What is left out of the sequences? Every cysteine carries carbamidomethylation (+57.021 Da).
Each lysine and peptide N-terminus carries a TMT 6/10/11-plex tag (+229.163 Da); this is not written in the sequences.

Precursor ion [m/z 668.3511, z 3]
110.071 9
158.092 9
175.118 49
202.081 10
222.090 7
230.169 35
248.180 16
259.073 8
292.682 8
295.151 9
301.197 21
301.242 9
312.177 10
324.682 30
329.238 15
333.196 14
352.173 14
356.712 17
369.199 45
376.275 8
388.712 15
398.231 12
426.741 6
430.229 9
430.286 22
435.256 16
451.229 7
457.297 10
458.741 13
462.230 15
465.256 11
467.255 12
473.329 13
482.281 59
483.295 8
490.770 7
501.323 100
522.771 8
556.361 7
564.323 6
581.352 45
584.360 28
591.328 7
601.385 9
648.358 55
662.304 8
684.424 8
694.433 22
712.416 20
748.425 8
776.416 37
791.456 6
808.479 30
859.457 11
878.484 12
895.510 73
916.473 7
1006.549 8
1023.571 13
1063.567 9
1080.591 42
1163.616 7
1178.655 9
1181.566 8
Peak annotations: {"175.118": "y1+ +R", "312.177": "y2+ +H", "369.199": "y3+ +G", "482.281": "y4+ +L", "581.352": "y5+ +V", "694.433": "y6+ +L", "808.479": "y7+ +N", "895.510": "y8+ +S", "1023.571": "y9+ +Q", "1080.591": "y10+ +G", "329.238": "b1+ +V", "430.286": "b2+ +T", "501.323": "b3+ +A", "648.358": "b4+ +M(+15.99)", "776.416": "b5+ +Q", "158.092": "y1-NH3+", "295.151": "y2-NH3+", "352.173": "y3-NH3+", "465.256": "y4-NH3+", "564.323": "y5-NH3+", "791.456": "y7-NH3+", "878.484": "y8-NH3+", "1006.549": "y9-NH3+", "1063.567": "y10-NH3+", "584.360": "b4-CH4SO+", "712.416": "b5-CH4SO+", "859.457": "b6-CH4SO+", "916.473": "b7-CH4SO+", "301.242": "a1+", "473.329": "a3+", "748.425": "a5+", "202.081": "SN internal", "110.071": "immonium H", "230.169": "tag ion"}
Best candidate: VTAM(+15.99)QM(+15.99)GQSNLVLGHR
Confidence: 99%
Other possibilities: none close
Molecular formula: C80[13C]4H144N25[15N]O26S2
Calculated monoisotopic mass: 2002.0291 Da
Explained intensity: 72%
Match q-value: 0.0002
Protein match: Nuclear pore membrane glycoprotein 210 (Nup210, Q9QY81)
Organism: Mus musculus
Residues whose order the peaks leave open: none

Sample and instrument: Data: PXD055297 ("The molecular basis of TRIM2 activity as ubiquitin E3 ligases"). Species in the dataset: Homo sapiens and Mus musculus. The study identifies ubiquitination substrates of the E3 ligase TRIM2 with ubiquitin-specific proximity labelling and TMT proteomics in transfected HEK293-T cells, maps TMEM106B ubiquitination sites and interactors, and profiles the full proteome of wild type versus TRIM2/TRIM3 double knockout mouse stem cell-derived neurons. Conditions of this sample: method: TMT isobaric labelling, high pH reversed-phase fractionation, nanoLC-MS/MS DDA; fraction: fraction 3. Digest: trypsin. Fragmentation method: HCD.